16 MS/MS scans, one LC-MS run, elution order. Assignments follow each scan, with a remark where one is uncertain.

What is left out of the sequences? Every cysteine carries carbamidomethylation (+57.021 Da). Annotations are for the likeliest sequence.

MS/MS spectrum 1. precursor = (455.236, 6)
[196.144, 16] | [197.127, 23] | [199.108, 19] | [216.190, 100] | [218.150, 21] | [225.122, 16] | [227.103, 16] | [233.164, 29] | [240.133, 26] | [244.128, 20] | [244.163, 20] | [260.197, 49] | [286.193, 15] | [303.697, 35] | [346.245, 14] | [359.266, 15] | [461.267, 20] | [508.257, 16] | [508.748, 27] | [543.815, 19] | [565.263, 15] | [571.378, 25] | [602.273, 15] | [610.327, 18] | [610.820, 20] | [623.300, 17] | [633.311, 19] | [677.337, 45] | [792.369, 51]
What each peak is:
218.150	y2+ +AK
346.245	y3+ +K
461.267	y4+ +D
677.337	y6+ +SE
792.369	y7+ +D
565.263	b5+
508.257	y9-H2O++
508.748	y9-NH3++
633.311	b11-NH3++
Call: SAYKDYKPEVTAQVIQLDSEDKAK
Conf.: 90%
Runners-up: none
Modified residues: none
Source protein: Foldase protein PrsA (prsA, Q8CVC6)
Organism: Streptococcus mutans
Order taken from the database: S1-D5, Y6-L17, S19-E20, A23-K24

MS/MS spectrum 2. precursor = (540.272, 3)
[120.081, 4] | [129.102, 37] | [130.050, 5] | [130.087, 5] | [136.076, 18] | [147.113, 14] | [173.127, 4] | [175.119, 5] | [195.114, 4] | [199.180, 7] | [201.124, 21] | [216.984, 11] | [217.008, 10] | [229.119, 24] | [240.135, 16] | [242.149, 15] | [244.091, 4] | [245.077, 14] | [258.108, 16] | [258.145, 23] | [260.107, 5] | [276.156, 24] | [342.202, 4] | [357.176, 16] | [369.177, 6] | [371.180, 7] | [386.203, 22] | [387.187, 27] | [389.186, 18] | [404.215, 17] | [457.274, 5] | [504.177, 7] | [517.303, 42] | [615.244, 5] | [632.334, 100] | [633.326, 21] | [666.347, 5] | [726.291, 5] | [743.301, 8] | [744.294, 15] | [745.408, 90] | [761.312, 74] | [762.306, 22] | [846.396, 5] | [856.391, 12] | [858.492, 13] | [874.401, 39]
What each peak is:
147.113	y1+ +K
276.156	y2+ +E
404.215	y3+ +Q
517.303	y4+ +L
632.334	y5+ +D
745.408	y6+ +L
858.492	y7+ +L
258.145	b2+ +KE
389.186	b3+ +M
761.312	b6+ +QDE
874.401	b7+ +L
129.102	y1-H2O+
130.087	y1-NH3+
386.203	y3-H2O+
387.187	y3-NH3+
240.135	b2-H2O+
371.180	b3-H2O+
615.244	b5-NH3+
743.301	b6-H2O+
744.294	b6-NH3+
856.391	b7-H2O+
201.124	int(LD-CO)
229.119	int(LD)
242.149	int(LQ)
244.091	int(QD)
245.077	int(DE)
258.108	int(QE)
260.107	int(MQ)
342.202	int(LLD)
357.176	int(DLQ)
504.177	int(EMQD)
Call: KEMQDELLDLQEK
Conf.: 99%
Runners-up: none
Modified residues: none
Source protein: Quaternary amine transport ATP-binding protein (IGS65_002935, A0AAX1K3U8)
Organism: Streptococcus mutans
Order taken from the database: K1-E2, Q4-E6

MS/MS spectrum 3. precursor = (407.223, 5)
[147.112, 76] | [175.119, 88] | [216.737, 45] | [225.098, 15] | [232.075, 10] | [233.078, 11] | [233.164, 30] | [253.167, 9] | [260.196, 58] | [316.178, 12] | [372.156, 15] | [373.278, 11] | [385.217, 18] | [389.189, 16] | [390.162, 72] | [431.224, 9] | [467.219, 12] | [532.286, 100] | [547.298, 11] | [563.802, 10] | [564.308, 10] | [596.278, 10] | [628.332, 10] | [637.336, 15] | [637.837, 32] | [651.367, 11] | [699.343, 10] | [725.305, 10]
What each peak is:
147.112	y1+ +K
260.196	y2+ +I
373.278	y3+ +L
532.286	b4+
637.336	b10++
547.298	y9-NH3++
628.332	b10-H2O++
233.164	a2+
385.217	int(IRD)
Call: FIRDFKDTLHEEQLIK
Conf.: 90%
Runners-up: none
Modified residues: none
Source protein: Alpha-1,4 glucan phosphorylase (IGS65_001035, A0AAX1K3M9)
Organism: Streptococcus mutans
Order taken from the database: F1-D4, F5-H10, E11-Q13

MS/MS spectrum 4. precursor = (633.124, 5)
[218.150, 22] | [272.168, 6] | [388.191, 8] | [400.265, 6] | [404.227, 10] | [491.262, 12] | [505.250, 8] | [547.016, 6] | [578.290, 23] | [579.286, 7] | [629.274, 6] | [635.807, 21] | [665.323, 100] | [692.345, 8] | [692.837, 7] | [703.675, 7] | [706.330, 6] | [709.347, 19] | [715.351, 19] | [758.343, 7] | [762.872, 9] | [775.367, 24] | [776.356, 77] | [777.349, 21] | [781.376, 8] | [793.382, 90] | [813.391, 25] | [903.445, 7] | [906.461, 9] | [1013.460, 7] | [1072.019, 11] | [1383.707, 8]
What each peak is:
218.150	y2+ +AK
404.227	y3+ +W
491.262	y4+ +S
578.290	y5+ +S
665.323	y6+ +S
793.382	y7+ +Q
906.461	y8+ +L
505.250	b9++
635.807	b11++ +NF
692.345	b12++ +I
1072.019	b19++
775.367	y7-H2O+
776.356	y7-NH3+
388.191	y7-H2O++
Call: IGISKEEHDNFIKNSSQTNLLQSSSWAK
Conf.: 90%
Runners-up: none
Modified residues: none
Source protein: Aminoacyltransferase (IGS65_004440, A0AAX1K6G2)
Organism: Streptococcus mutans
Order taken from the database: I1-D9, N10-F11, K13-N19, A27-K28

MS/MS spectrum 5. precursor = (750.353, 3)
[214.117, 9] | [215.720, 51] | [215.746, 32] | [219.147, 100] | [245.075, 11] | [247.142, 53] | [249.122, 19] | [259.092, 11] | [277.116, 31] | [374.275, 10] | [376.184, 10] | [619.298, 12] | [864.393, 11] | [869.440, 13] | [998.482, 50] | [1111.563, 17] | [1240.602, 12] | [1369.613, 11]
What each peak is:
374.275	y3+ +KVK
869.440	y7+
998.482	y8+ +E
1111.563	y9+ +I
1240.602	y10+ +E
247.142	b2+ +VF
376.184	b3+ +E
219.147	a2+
245.075	int(DE)
249.122	int(FE-CO)
259.092	int(EE)
277.116	int(FE)
Call: VFEFLDEEEIEDENHKVK
Conf.: 90%
Runners-up: none
Modified residues: none
Source protein: ABC transporter ATP-binding protein (IGS65_003580, A0AAX1K4F0)
Organism: Streptococcus mutans
Order taken from the database: V1-F2, F4-E8, D12-H15, K16-K18

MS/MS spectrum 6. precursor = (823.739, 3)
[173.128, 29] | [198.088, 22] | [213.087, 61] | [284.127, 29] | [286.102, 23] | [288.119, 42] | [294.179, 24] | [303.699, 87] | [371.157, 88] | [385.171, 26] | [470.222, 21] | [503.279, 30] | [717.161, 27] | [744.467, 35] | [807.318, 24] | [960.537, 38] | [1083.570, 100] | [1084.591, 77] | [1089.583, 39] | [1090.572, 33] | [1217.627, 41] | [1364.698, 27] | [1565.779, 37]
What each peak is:
503.279	y4+
744.467	y6+ +LK
960.537	y8+ +TD
1089.583	y9+ +E
1217.627	y10+ +Q
1364.698	y11+ +F
1565.779	y13+ +NS
288.119	b3+ +SAE
371.157	b4-H2O+
470.222	b5-H2O+
Call: SAETVDSTINSFQETDLKVQEK
Conf.: 90%
Runners-up: none
Modified residues: none
Source protein: Dextranase (dexA, Q54443)
Organism: Streptococcus mutans
Order taken from the database: S1-E3, T4-I9, N10-S11, T15-D16, L17-K18, V19-K22

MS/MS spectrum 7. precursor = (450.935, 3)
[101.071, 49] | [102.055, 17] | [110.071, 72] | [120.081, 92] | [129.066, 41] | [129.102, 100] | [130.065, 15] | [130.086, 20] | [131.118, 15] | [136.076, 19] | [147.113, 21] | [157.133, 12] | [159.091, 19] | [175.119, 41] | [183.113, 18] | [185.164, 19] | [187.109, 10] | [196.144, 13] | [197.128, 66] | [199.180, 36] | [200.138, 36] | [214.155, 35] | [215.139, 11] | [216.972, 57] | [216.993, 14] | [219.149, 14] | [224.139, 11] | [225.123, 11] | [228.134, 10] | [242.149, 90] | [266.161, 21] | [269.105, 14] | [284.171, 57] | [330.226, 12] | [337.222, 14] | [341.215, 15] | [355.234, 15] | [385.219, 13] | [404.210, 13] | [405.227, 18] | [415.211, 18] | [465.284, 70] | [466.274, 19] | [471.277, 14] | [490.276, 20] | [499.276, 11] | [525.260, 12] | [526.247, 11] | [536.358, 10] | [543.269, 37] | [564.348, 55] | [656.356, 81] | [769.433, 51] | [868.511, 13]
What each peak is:
147.113	y1+ +K
284.171	y2+ +H
415.211	y3+ +M
543.269	y4+ +Q
656.356	y5+ +L
769.433	y6+ +L
385.219	y6++
868.511	y7+ +V
242.149	b2+ +QI
355.234	b3+ +I
129.102	y1-H2O+
130.086	y1-NH3+
266.161	y2-H2O+
525.260	y4-H2O+
526.247	y4-NH3+
490.276	y8-NH3++
224.139	b2-H2O+
225.123	b2-NH3+
337.222	b3-H2O+
465.284	b4-H2O+
564.348	b5-H2O+
101.071	a1+
214.155	a2+
200.138	int(QV-CO)
228.134	int(QV)
269.105	int(MH)
341.215	int(IQV)
110.071	imm H
Call: QIIQVLLQMHK
Conf.: 99%
Runners-up: none
Modified residues: none
Source protein: Phosphotransferase family protein (IGS65_005795, A0AAX1K1D4)
Organism: Streptococcus mutans
Order taken from the database: Q1-I2

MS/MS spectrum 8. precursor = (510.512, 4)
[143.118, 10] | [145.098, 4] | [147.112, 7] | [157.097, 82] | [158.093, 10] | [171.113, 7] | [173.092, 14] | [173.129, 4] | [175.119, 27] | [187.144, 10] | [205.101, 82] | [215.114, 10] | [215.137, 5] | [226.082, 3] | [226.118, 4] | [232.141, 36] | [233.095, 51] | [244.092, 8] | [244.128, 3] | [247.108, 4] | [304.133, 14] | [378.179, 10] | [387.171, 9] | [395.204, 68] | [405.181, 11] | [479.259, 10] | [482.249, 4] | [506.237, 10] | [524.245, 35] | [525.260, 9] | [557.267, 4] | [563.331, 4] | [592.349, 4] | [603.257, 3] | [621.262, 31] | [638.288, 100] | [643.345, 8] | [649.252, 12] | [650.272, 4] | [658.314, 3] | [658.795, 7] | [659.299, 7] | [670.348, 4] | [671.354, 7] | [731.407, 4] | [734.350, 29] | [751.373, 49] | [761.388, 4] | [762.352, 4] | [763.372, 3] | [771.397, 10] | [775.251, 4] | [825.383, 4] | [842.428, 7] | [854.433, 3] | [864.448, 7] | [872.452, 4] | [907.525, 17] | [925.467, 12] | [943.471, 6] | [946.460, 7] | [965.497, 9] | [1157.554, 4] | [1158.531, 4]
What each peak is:
175.119	y1+ +R
232.141	y2+ +G
395.204	y3+ +Y
524.245	y4+ +E
638.288	y5+ +N
751.373	y6+ +L
965.497	y8+ +TL
233.095	b2+ +TM
304.133	b3+ +A
405.181	b4+ +T
761.388	b7+ +IDK
946.460	b9+ +NA
158.093	y1-NH3+
215.114	y2-NH3+
378.179	y3-NH3+
506.237	y4-H2O+
621.262	y5-NH3+
734.350	y6-NH3+
387.171	b4-H2O+
1157.554	b11-H2O+
205.101	a2+
145.098	int(AT-CO)
173.092	int(AT)
187.144	int(TI-CO)
215.137	int(TI)
226.082	int(NE-H2O)
244.092	int(NE)
244.128	int(DK)
Call: TMATIDKNAQTLLNEYGR
Conf.: 99%
Runners-up: none
Modified residues: none
Source protein: Pyruvate kinase (pyk, A0AAX1K3G1)
Organism: Streptococcus mutans
Order taken from the database: T1-M2, I5-K7, N8-A9, T11-L12

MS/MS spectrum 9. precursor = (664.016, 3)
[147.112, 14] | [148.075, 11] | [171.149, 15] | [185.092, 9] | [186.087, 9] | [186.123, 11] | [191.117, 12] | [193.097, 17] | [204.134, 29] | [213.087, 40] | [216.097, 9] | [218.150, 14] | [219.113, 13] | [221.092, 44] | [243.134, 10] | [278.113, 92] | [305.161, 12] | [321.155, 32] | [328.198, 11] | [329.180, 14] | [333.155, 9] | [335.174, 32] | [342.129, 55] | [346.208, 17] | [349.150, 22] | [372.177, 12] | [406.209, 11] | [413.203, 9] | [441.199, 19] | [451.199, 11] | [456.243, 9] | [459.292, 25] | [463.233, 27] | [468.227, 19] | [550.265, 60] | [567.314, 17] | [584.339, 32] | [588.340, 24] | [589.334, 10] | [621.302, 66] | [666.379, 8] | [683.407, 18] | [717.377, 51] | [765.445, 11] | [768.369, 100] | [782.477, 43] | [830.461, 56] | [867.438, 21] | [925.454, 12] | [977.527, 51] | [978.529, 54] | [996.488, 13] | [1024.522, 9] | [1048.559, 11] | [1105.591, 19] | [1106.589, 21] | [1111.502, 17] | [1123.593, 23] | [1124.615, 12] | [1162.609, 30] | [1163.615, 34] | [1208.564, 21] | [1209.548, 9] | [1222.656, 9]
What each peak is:
147.112	y1+ +K
204.134	y2+ +G
335.174	y3+ +M
406.209	y4+ +A
463.233	y5+ +G
550.265	y6+ +S
621.302	y7+ +A
768.369	y8+ +F
867.438	y9+ +V
996.488	y10+ +E
1111.502	y11+ +D
1208.564	y12+ +P
683.407	b6+
782.477	b7+ +V
1123.593	b10+ +PDE
1222.656	b11+ +V
186.123	y2-H2O+
666.379	b6-NH3+
765.445	b7-NH3+
977.527	b9-NH3+
1105.591	b10-H2O+
171.149	a2+
185.092	int(PD-CO)
191.117	int(FA-CO)
213.087	int(PD)
216.097	int(ASG)
219.113	int(FA)
243.134	int(LE)
342.129	int(PDE)
441.199	int(VPDE)
456.243	int(LENV)
978.529	b9-NH3+ isotope
1106.589	b10-H2O+ isotope
Call: VVKLENVPDEVFASGAMGK
Conf.: 99%
Runners-up: none
Modified residues: none
Order taken from the database: V1-N6
Probably co-isolated: YGGAFLEELQAK (2+, m/z 663.34): y2+ 218.150, b2+ 221.092, b3+ 278.113, y3+ 346.208, b4+ 349.150, y4+ 459.292, y6+ 717.377, y7+ 830.461, y9+ 1048.559, y11+ 1162.609

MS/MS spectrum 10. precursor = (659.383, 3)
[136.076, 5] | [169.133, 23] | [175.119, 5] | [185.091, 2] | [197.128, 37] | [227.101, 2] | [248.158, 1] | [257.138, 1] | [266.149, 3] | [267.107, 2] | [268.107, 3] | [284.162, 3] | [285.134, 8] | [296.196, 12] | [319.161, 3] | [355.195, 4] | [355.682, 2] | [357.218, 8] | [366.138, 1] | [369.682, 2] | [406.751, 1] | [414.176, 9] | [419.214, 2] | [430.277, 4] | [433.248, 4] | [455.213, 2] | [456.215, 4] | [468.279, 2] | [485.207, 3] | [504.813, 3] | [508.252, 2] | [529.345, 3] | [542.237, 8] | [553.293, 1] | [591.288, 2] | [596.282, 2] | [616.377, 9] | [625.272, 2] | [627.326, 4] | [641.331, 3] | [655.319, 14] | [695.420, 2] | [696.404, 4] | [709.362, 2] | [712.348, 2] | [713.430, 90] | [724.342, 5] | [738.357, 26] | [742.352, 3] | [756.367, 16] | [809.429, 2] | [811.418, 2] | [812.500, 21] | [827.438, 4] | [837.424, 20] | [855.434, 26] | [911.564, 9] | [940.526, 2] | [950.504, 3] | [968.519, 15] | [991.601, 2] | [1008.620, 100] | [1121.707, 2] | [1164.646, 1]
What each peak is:
175.119	y1+ +R
430.277	y4+ +ALA
529.345	y5+ +V
616.377	y6+ +S
713.430	y7+ +P
357.218	y7++
812.500	y8+ +V
406.751	y8++
911.564	y9+ +V
1008.620	y10+ +P
504.813	y10++
1121.707	y11+ +I
285.134	b2+ +FH
414.176	b3+ +E
542.237	b5+ +AG
655.319	b6+ +I
756.367	b7+ +T
855.434	b8+ +V
968.519	b9+ +I
1164.646	b11+ +PV
695.420	y7-H2O+
696.404	y7-NH3+
991.601	y10-NH3+
319.161	b6-H2O++
738.357	b7-H2O+
369.682	b7-H2O++
837.424	b8-H2O+
419.214	b8-H2O++
950.504	b9-H2O+
257.138	a2+
627.326	a6+
827.438	a8+
940.526	a9+
169.133	int(PV-CO)
185.091	int(PS)
197.128	int(PV)
266.149	int(VPS-H2O)
267.107	int(HE)
284.162	int(VPS)
296.196	int(PVV)
355.195	int(PSVA)
468.279	int(PSVAL)
Call: FHEAGITVIPVVPSVALAR
Conf.: 99%
Runners-up: none
Modified residues: none
Source protein: Probable nitronate monooxygenase (fabK, A0AAX1K2D7)
Organism: Streptococcus mutans
Order taken from the database: F1-H2, A4-G5, A16-A18

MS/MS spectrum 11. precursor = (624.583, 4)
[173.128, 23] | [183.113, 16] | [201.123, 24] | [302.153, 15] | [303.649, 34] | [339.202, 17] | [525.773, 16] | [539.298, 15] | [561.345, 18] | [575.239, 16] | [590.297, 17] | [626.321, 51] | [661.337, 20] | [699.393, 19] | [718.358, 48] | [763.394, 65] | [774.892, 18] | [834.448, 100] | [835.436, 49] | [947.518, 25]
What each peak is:
561.345	y5+
763.394	y7+ +SD
834.448	y8+ +A
947.518	y9+ +L
525.773	b9++
590.297	b10++ +E
661.337	b12++ +AA
718.358	b13++ +N
774.892	b14++ +L
339.202	b3-H2O+
173.128	int(LS-CO)
183.113	int(LS-H2O)
201.123	int(LS)
302.153	int(GML)
Call: DKLHQLSLDEAANLLASDGMLIK
Conf.: 90%
Runners-up: none
Modified residues: none
Source protein: Arsenate reductase family protein (IGS65_000510, A0AAX1K2Y7)
Organism: Streptococcus mutans
Order taken from the database: D1-D9, S17-D18, G19-K23

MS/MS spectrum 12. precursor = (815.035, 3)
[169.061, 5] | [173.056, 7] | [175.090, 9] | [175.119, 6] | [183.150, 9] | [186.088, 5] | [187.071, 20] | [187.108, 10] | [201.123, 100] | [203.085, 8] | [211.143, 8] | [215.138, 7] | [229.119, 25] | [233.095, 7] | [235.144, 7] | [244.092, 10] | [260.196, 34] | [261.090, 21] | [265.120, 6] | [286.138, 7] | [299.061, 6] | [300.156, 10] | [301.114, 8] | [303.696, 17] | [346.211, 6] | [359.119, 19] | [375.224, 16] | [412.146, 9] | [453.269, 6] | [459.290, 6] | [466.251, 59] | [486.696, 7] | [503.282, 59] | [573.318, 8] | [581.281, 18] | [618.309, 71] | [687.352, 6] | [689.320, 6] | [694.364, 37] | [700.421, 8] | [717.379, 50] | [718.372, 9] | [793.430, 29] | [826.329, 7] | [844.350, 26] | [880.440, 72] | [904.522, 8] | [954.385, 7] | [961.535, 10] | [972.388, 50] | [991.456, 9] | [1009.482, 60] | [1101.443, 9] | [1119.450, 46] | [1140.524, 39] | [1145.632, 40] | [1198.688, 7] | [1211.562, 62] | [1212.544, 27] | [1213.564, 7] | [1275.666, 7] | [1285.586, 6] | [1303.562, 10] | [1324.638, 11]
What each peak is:
260.196	y2+ +LK
375.224	y3+ +D
503.282	y5+ +GA
618.309	y6+ +D
717.379	y7+ +V
880.440	y8+ +Y
1009.482	y9+ +E
1140.524	y10+ +M
1211.562	y11+ +A
1324.638	y12+ +L
229.119	b2+ +DI
286.138	b3+ +G
972.388	b9+
1119.450	b10+ +F
826.329	b8-H2O+
954.385	b9-H2O+
1101.443	b10-H2O+
201.123	a2+
173.056	int(DG)
175.090	int(AM-CO)
186.088	int(GQ)
203.085	int(AM)
233.095	int(ME-CO)
244.092	int(DGA)
261.090	int(ME)
301.114	int(DGQ)
359.119	int(DGAD)
Call: DIGEEDGQQFLAMEYVDGADLK
Conf.: 99%
Runners-up: none
Modified residues: none
Source protein: Serine/threonine-protein kinase StkP (pknB, A0AAX1K050)
Organism: Streptococcus mutans
Order taken from the database: D1-I2, E4-Q9, G18-A19, L21-K22
Probably co-isolated: EGLMTTIHAYTGDQMVLDGPHR (3+, m/z 814.72): y1+ 175.119, b2+ 187.071, b3+ 300.156, y4+ 466.251, y5+ 581.281, y6+ 694.364, y7+ 793.430

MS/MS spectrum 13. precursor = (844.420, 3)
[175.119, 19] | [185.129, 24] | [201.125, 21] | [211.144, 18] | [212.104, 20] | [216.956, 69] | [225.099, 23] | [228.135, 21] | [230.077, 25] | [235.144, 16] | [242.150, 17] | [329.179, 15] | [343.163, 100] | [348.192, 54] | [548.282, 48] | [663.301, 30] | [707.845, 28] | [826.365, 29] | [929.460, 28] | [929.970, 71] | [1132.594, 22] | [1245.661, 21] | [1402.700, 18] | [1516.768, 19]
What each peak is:
175.119	y1+ +R
548.282	y5+
663.301	y6+ +D
826.365	y7+ +Y
228.135	b2+ +IN
343.163	b3+ +D
Call: INDLTDPNM[Oxidation]LAHLLKYDSTQGR
Conf.: 90%
Runners-up: none
Modified residues: oxidation on M9
Source protein: Glyceraldehyde-3-phosphate dehydrogenase (gapC, Q8DVV3)
Organism: Streptococcus mutans
Order taken from the database: I1-N2, L4-K15, S18-G21

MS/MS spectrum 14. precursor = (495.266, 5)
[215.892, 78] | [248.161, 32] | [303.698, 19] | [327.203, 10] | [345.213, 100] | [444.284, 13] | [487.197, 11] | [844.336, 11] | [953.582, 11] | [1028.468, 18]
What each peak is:
248.161	y2+ +TK
345.213	y3+ +P
444.284	y4+ +V
487.197	b4+
844.336	b7+ +LED
1028.468	b9+ +AL
327.203	y3-H2O+
Call: AYHDLEDALKDIDAVLFVVPTK
Conf.: 90%
Runners-up: none
Modified residues: none
Source protein: Glycerol-3-phosphate dehydrogenase [NAD(P)+] (gpsA, Q93D83)
Organism: Streptococcus mutans
Order taken from the database: A1-D4, L5-D7, A8-L9, K10-V18, T21-K22

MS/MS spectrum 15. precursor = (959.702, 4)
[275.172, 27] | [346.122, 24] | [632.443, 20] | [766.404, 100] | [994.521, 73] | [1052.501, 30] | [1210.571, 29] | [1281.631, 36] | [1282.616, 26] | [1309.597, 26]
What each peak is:
275.172	y2+ +QK
766.404	y6+
994.521	y8+ +EV
1210.571	y10+ +SE
1281.631	y11+ +A
1052.501	b9+
1309.597	b12+ +ADA
346.122	int(SEE)
Call: GKQTFEDFVADAFDEVDNGADIAVASEEVSQYIQK
Conf.: 60%
Runners-up: another sequence or form [40%]

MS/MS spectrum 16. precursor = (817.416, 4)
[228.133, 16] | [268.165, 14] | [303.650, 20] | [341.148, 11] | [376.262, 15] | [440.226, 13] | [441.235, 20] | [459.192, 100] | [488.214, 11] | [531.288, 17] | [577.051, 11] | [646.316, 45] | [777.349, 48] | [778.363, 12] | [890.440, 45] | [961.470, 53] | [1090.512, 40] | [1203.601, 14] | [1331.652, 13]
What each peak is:
531.288	y4+
646.316	y5+ +D
777.349	y6+ +M
890.440	y7+ +L
961.470	y8+ +A
1090.512	y9+ +E
1203.601	y10+ +L
1331.652	y11+ +Q
228.133	b2+ +NL
268.165	int(LPG)
488.214	int(PQDF)
Call: NLPGIPQDFLSVFFTTSAQLEALMDELNR
Conf.: 90%
Runners-up: none
Modified residues: none
Source protein: Septation ring formation regulator EzrA (ezrA, Q8DTQ3)
Organism: Streptococcus mutans
Order taken from the database: N1-L2, P3-A18, E26-R29

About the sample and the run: The specimen is from Streptococcus mutans serotype C. Cleavage enzyme: trypsin. Acquisition was done on Q Exactive HF.